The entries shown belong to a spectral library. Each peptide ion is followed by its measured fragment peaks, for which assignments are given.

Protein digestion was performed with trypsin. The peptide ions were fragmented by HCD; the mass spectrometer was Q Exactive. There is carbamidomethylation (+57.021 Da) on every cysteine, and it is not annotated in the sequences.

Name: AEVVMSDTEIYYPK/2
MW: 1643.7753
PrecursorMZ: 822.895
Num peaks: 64
120.081 19
129.102 119 y1-H2O
130.086 41 y1-NH3
136.076 96 imm Y
147.113 101 y1
155.081 56
171.149 145 internal-VV-CO
173.092 277 a2
187.050 19
199.144 101 internal-VV
201.077 20
201.087 999 b2
201.124 18 internal-EV-CO
203.121 64 internal-VM-CO
213.087 45 internal-TE-H2O
215.139 21 internal-EI-CO
226.155 79 y2-H2O
229.118 18 internal-EV
231.098 17 internal-TE
231.116 31 internal-VM
239.103 17
243.134 19 internal-EI
244.166 384 y2
255.134 42
272.161 62 a3
300.138 19
300.155 707 b3
303.214 67
332.128 51
338.172 39
344.182 39 internal-TEI
356.217 18
371.229 79 a4
399.224 151 b4
407.229 212 y3
415.146 44
431.197 24
433.157 60 internal-SDTE
459.210 22 internal-DTEI
546.186 23
546.241 75
548.198 18
564.198 23
570.292 138 y4
622.272 17
659.269 18
677.281 60
683.376 56 y5
691.292 44
702.380 90
709.303 82
840.343 51
854.360 22
856.568 18
872.372 39
913.467 65 y7
1028.495 65 y8
1028.599 21
1076.598 22
1077.604 39
1115.525 283 y9
1246.568 262 y10
1345.632 128 y11
1403.766 22
Reliability: 99%

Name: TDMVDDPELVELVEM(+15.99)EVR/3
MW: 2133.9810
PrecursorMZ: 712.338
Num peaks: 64
155.081 282
159.091 273
169.133 199
171.076 275
175.119 999 y1
183.149 502
185.165 484
189.087 331 a2
197.128 321
201.123 424
203.121 200
211.144 235
213.159 302
215.139 224
217.082 857 b2
227.102 650
229.118 530
243.134 217
244.108 350
268.165 231
274.187 526 y2
287.098 281
288.202 216
296.196 250
340.186 532 internal-PEL
342.129 210 internal-DPE
348.122 590 b3
367.234 274
372.187 239
400.182 269
403.229 214 y3
468.245 276
486.268 293 y4-CH4SO
522.269 310
550.263 404 y4
571.357 263
602.362 363
615.310 736 y5-CH4SO
622.331 237
635.353 382
669.307 204
677.245 263 b6
679.306 889 y5
681.392 312
714.376 755 y6-CH4SO
727.446 568
778.375 824 y6
791.443 464
792.448 542
827.461 499 y7-CH4SO
828.461 587
891.459 625 y7
903.338 535 b8
921.477 504
928.530 209
937.584 208
938.585 362
956.504 783 y8-CH4SO
995.608 331
1016.424 346 b9
1020.502 650 y8
1055.573 264 y9-CH4SO
1119.571 347 y9
1142.673 217
Reliability: 99%

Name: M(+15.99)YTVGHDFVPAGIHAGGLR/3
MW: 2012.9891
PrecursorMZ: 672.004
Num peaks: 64
141.102 53 internal-PA-CO
169.097 77 internal-PA
175.119 115 y1
195.087 97 internal-GH
209.103 76 internal-HA
219.112 145
223.107 143
226.118 188 internal-PAG
235.107 41 internal-DF-CO
244.165 91
247.107 122 b2-CH4SO
253.093 76 internal-HD
263.102 58 internal-DF
283.111 261 a2
305.674 425 y6^2
310.114 148 internal-GHD
311.105 223 b2
311.207 87
339.203 44 internal-PAGI
348.155 67 b3-CH4SO
378.668 116
390.727 82 y8^2
394.143 129 b3-H2O
400.161 49 internal-HDF
402.245 289 y4
409.182 46 internal-VGHD
410.668 75 b7^2
412.153 87 b3
426.245 50 y9^2
438.206 55
452.203 65
457.182 105 internal-GHDF
470.204 107
473.283 536 y5
474.772 434 y10^2
476.261 45 internal-PAGIH
493.211 39 b4-H2O
499.230 46 internal-HDFV
510.229 44
528.256 67
556.251 145
568.971 56
610.341 502 y6
641.301 41 b6-CH4SO
650.670 56 p-CH4SO^3
651.005 74 p-CH4SO^3 M+1
655.315 42
720.359 45
723.425 56 y7
780.446 203 y8
820.327 75 b7
851.483 172 y9
903.398 72 b8-CH4SO
931.513 68 y10-NH3
939.405 46 a8
948.536 999 y10
967.398 130 b8
1002.467 109 b9-CH4SO
1031.511 40
1047.604 69 y11
1066.464 182 b9
1194.673 52 y12
1291.578 45 b12
1309.700 71 y13
Reliability: 99%

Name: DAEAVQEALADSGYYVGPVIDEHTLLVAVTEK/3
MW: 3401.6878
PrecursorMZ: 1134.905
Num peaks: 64
233.128 71
254.149 121 internal-VGP
258.108 176 internal-QE
258.144 74 y2-H2O
261.123 130
272.123 108 internal-AEA
308.123 111 internal-SGY
312.118 76
316.113 671 b3
329.145 213 internal-QEA
357.176 92 internal-VQE
369.140 110 b4-H2O
371.192 82 internal-AEAV
377.202 357 y3
387.150 999 b4
423.150 84 internal-DSGY
425.202 101
428.213 101 internal-EAVQ
458.224 93 a5
471.188 72 internal-SGYY
476.271 164 y4
486.219 311 b5
494.188 84
547.308 374 y5
557.258 73
586.214 83
614.277 77 b6
628.293 68
646.376 151 y6
743.318 166 b7
759.460 146 y7
814.356 231 b8
832.464 139 y15^2
860.976 375 y16^2
872.544 100 y8
910.510 158 y17^2
927.441 125 b9
973.591 107 y9
992.044 96 y18^2
992.544 195 y18^2 M+1
1075.578 87
1102.584 87
1110.651 118 y10
1146.102 119
1174.646 170
1203.618 142
1238.638 87 y23^2
1239.134 202 y23^2 M+1
1239.668 146
1240.698 92
1245.682 88
1295.674 122
1331.198 94
1344.750 145
1354.720 217 y12
1368.162 75
1395.717 69
1450.739 72 y27-NH3^2
1467.803 121 y13
1663.924 295 y15
1720.947 703 y16
1820.013 168 y17
1821.017 216 y17 M+1
1983.078 111 y18
Reliability: 99%